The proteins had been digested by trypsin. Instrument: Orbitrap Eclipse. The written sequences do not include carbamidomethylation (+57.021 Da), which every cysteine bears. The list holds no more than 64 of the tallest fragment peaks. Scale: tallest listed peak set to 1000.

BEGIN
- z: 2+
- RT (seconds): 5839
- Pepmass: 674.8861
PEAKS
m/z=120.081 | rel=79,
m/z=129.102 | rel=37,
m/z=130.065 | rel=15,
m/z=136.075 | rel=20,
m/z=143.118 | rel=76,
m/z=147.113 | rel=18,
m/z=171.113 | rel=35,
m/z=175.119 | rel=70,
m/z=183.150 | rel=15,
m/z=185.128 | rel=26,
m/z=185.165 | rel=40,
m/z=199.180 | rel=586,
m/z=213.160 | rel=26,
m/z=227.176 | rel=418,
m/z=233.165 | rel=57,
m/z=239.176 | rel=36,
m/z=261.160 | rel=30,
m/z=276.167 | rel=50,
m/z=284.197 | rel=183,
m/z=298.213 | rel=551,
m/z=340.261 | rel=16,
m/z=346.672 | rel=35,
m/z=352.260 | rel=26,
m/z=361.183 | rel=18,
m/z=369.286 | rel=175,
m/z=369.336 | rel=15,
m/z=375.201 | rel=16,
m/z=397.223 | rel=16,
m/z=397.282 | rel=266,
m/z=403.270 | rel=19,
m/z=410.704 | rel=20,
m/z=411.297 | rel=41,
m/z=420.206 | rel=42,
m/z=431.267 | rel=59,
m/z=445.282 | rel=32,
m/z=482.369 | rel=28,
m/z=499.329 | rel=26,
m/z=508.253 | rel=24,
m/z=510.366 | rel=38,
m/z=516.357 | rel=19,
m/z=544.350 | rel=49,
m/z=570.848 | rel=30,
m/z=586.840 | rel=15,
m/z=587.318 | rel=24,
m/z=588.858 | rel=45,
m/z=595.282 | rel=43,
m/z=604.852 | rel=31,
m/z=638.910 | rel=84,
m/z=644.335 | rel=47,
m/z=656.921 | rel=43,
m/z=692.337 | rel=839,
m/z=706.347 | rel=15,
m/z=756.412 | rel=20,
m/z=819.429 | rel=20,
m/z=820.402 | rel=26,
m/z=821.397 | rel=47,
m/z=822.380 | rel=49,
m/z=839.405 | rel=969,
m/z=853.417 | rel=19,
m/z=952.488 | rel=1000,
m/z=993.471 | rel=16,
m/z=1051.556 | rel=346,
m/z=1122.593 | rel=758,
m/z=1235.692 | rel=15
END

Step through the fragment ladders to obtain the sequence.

Precursor record: m/z 674.8861 | charge 2+ | neutral mass 1347.758 Da.

The y ladder begins at 19.018 (water plus a proton) and is read from the C-terminus:
y1 175.119: +156.101 = R
y? 361.183: +186.064 = a gap, perhaps W, or A + D, or E + G
y? 508.253: +147.070 = F
y? 595.282: +87.029 = S
y? 692.337: +97.055 = P
y? 839.405: +147.068 = F
y? 952.488: +113.083 = L/I
y? 1051.556: +99.068 = V
y? 1122.593: +71.037 = A
How far from the last y ion to MH+? 226.17 = perhaps L/I + L/I

Reading from the N-terminal end, the b series starts at a proton (1.007):
b2 227.176: +226.169 = perhaps L/I + L/I
b3 298.213: +71.037 = A
b4 397.282: +99.069 = V
b5 510.366: +113.084 = L/I

Partial sequence: {226.169}AVLFPSF{186.064}R. L stands for leucine or isoleucine, which have the same mass.

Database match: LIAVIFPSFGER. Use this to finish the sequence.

226.169 = LI (calculated 226.168)
186.064 = GE (calculated 186.064)
Total: 1347.755 Da calculated, 1347.758 Da from the precursor.

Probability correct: 99%
Interpreted peaks: y1 = 175.12; y3 = 361.18; y4 = 508.25; y5 = 595.28; y6 = 692.34; y6^2+ = 346.67; y7 = 839.41; y7^2+ = 420.21; y8 = 952.49; y9 = 1051.56; y10 = 1122.59; b2 = 227.18; b3 = 298.21; b4 = 397.28; b5 = 510.37; y7-18 = 821.40; y7-17 = 822.38; a2 = 199.18; a4 = 369.29; a5 = 482.37; int AV-28 = 143.12; int AV = 171.11; int IA = 185.13; int VI-28 = 185.17; int VI = 213.16; int IF-28 = 233.17; int IF = 261.16; int IAV = 284.20; int AVIF = 431.27; F immonium = 120.08